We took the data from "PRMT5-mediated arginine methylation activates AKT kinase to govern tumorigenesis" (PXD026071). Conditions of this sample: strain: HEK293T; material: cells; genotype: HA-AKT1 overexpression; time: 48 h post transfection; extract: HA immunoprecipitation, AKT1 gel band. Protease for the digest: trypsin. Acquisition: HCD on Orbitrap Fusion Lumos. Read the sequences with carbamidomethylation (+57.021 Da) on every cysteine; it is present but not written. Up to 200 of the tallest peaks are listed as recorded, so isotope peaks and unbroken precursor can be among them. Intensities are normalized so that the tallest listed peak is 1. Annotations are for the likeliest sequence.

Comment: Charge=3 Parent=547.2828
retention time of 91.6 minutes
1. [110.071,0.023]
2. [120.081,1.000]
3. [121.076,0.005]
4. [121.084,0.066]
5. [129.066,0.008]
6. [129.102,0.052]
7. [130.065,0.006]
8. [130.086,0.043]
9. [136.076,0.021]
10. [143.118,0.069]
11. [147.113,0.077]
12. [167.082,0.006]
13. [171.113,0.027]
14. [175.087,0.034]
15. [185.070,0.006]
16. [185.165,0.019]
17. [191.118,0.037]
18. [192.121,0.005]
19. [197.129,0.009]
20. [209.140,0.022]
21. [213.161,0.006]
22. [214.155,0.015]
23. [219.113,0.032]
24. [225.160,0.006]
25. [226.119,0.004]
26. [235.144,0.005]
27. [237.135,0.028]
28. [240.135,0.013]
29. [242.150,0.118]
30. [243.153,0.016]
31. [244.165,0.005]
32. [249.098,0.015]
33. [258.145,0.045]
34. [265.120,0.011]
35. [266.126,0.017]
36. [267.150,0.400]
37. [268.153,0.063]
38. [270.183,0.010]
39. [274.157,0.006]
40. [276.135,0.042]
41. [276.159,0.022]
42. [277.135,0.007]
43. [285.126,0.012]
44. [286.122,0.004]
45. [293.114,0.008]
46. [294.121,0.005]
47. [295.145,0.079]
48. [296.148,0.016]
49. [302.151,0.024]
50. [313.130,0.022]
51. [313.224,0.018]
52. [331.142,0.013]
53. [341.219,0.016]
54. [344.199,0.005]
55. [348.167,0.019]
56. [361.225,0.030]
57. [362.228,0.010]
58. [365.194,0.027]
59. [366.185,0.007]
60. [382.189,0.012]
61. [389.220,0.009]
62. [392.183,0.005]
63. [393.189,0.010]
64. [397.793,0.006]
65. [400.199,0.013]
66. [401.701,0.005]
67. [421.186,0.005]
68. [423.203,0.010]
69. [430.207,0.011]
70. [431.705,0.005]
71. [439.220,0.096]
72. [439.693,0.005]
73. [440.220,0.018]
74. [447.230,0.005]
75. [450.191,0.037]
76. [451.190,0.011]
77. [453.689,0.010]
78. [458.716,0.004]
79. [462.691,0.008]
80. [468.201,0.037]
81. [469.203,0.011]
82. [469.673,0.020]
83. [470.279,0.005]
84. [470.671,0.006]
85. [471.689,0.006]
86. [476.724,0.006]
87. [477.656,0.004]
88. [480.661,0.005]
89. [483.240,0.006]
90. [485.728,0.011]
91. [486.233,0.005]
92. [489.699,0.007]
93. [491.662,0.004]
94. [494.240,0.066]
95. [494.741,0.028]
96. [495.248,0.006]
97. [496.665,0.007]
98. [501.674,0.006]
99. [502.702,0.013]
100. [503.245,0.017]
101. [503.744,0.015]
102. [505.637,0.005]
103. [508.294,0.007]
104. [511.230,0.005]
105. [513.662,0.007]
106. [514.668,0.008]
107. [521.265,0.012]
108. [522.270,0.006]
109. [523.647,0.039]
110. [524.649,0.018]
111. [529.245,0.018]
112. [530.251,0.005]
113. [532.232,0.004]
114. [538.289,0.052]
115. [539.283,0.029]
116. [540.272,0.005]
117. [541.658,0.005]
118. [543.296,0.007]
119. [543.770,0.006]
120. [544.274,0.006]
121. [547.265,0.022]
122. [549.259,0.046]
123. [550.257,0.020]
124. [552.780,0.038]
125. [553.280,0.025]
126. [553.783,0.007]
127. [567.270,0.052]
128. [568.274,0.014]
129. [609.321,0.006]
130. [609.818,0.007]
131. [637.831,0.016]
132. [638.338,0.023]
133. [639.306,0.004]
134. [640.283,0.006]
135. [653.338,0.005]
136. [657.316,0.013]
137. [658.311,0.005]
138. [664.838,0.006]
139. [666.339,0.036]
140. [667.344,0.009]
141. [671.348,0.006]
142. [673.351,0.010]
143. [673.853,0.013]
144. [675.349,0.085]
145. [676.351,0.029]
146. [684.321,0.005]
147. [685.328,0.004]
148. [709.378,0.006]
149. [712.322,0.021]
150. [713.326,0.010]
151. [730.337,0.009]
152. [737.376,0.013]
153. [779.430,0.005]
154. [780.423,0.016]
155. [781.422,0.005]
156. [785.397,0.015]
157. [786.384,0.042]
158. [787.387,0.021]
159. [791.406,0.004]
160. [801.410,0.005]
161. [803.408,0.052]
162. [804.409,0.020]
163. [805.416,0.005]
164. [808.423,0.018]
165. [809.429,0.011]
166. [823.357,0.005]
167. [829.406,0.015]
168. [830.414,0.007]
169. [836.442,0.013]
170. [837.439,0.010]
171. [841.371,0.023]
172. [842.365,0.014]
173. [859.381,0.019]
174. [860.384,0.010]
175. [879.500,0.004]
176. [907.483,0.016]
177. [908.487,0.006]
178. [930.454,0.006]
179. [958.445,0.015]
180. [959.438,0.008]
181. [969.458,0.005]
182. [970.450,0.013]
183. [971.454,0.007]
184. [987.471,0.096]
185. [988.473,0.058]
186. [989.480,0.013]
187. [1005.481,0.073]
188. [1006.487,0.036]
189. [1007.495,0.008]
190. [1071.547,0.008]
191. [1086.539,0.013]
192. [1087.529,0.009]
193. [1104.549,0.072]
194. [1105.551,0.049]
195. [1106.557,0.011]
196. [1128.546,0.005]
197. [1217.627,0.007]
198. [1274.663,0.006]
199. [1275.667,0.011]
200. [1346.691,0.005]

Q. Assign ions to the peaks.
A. 147.11 y1+; 276.16 y2+; 439.22 y3+; 538.29 y4+; 675.35 y5+; 803.41 y6+; 1005.48 y7+; 503.25 y7++; 1104.55 y8+; 552.78 y8++; 1217.63 y9+; 609.32 y9++; 1274.66 y10+; 637.83 y10++; 673.35 y11++; 295.15 b2+; 366.19 b3+; 423.20 b4+; 129.10 y1-H2O+; 130.09 y1-NH3+; 258.15 y2-H2O+; 521.27 y4-NH3+; 785.40 y6-H2O+; 786.38 y6-NH3+; 987.47 y7-H2O+; 494.24 y7-H2O++; 1086.54 y8-H2O+; 543.77 y8-H2O++; 664.84 y11-NH3++; 267.15 a2+; 129.07 int. AG; 143.12 int. GI-CO; 171.11 int. GI; 185.17 int. IV-CO; 191.12 int. FA-CO; 209.14 int. HV-CO; 213.16 int. IV; 219.11 int. FA; 237.14 int. HV; 242.15 int. AGI; 265.12 int. YE-CO; 266.13 int. QH; 270.18 int. GIV; 274.16 int. VW[+15.9949]-CO; 276.14 int. FAG; 293.11 int. YE; 302.15 int. VW[+15.9949]; 331.14 int. W[+15.9949]Q; 341.22 int. AGIV; 365.19 int. QHV; 389.22 int. FAGI; 392.18 int. VYE; 400.20 int. HVY; 430.21 int. VW[+15.9949]Q; 468.20 int. W[+15.9949]QH; 529.25 int. HVYE; 543.30 int. IVW[+15.9949]Q; 567.27 int. VW[+15.9949]QH; 110.07 immonium H; 120.08 immonium F; 136.08 immonium Y; 121.08 immonium F iso1; 192.12 int. FA-CO iso1; 243.15 int. AGI iso1; 268.15 a2+ iso1; 277.14 int. FAG iso1; 296.15 b2+ iso1; 440.22 y3+ iso1; 469.20 int. W[+15.9949]QH iso1; 494.74 y7-H2O++ iso1; 503.74 y7++ iso1; 522.27 y4-NH3+ iso1; 530.25 int. HVYE iso1; 544.27 y8-H2O++ iso1; 553.28 y8++ iso1; 553.78 y8++ iso2; 568.27 int. VW[+15.9949]QH iso1; 609.82 y9++ iso1; 638.34 y10++ iso1; 673.85 y11++ iso1; 676.35 y5+ iso1; 787.39 y6-NH3+ iso1; 804.41 y6+ iso1; 805.42 y6+ iso2; 988.47 y7-H2O+ iso1; 989.48 y7-H2O+ iso2; 1006.49 y7+ iso1; 1007.50 y7+ iso2; 1105.55 y8+ iso1; 1106.56 y8+ iso2

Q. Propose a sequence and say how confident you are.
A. FFAGIVW[+15.9949]QHVYEK
Reliability: high

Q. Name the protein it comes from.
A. RAC-alpha serine/threonine-protein kinase (AKT1, P31749), residues 407 to 419.

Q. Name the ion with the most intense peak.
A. The ion at m/z 120.081 is immonium F, corresponding to the immonium ion of phenylalanine.

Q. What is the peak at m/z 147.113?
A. m/z 147.113 corresponds to y1+, i.e. the last residue (K), charge 1+.